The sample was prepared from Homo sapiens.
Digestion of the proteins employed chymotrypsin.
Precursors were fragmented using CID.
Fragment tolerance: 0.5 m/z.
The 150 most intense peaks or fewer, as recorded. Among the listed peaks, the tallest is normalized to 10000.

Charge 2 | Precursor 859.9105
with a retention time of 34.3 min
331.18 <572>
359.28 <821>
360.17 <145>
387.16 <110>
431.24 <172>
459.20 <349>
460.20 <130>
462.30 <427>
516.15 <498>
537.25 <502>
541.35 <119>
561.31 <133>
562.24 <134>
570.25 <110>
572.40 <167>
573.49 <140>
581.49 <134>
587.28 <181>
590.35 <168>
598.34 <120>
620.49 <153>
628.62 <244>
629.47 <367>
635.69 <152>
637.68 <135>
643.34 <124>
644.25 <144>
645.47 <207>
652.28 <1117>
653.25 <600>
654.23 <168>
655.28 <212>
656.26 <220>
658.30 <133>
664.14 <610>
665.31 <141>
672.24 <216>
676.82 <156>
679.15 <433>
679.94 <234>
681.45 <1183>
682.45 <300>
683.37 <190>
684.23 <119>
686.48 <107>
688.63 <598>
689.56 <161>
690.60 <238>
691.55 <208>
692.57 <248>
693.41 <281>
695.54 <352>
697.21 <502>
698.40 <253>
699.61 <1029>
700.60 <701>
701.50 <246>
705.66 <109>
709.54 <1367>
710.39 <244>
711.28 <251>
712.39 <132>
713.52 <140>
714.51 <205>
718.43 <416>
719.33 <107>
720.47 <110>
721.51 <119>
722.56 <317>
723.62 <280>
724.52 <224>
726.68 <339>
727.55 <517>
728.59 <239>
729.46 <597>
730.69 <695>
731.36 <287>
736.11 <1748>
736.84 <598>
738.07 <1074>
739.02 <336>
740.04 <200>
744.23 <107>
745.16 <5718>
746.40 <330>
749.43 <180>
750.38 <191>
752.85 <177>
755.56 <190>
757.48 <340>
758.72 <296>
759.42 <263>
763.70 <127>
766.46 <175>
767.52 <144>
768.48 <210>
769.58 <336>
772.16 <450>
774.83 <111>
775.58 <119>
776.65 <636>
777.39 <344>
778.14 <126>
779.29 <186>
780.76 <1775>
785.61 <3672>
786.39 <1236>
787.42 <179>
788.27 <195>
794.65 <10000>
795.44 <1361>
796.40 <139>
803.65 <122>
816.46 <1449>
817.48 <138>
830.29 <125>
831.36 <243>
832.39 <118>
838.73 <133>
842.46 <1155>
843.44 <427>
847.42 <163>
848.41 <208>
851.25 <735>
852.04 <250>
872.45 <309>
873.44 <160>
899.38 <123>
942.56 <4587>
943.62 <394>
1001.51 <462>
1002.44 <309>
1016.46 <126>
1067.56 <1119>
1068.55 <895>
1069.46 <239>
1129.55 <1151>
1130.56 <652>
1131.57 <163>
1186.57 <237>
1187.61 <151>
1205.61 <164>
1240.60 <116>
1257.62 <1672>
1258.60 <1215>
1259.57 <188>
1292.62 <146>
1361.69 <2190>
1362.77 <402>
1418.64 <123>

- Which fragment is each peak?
  y4 (462.30); y7 (718.43); b7 (757.48); b8 (872.45); b9 (1001.51); b10 (1129.55); b11 (1186.57); b12 (1257.62); b13^2 (709.54); b14^2 (745.16); b15-18^2 (785.61); a7 (729.46); b15^2 or y15-18^2 (794.65); y7 M+1 (719.33); b8 M+1 (873.44); b9 M+1 (1002.44); b10 M+1 (1130.56); b12 M+1 (1258.60)

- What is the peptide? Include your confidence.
  IGQQSSRDEQGAC[Carbamidomethyl]AVL [99%]

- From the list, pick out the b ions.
  b7, b8, b9, b10, b11, b12, b13 and b14.

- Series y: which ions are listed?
  y4 and y7.

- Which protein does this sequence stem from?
  Macrophage-capping protein (CAPG, P40121), residues 65 to 80.

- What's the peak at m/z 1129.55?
  m/z 1129.55 is identified as b10, representing the first 10 residues (IGQQSSRDEQ), charge 1+.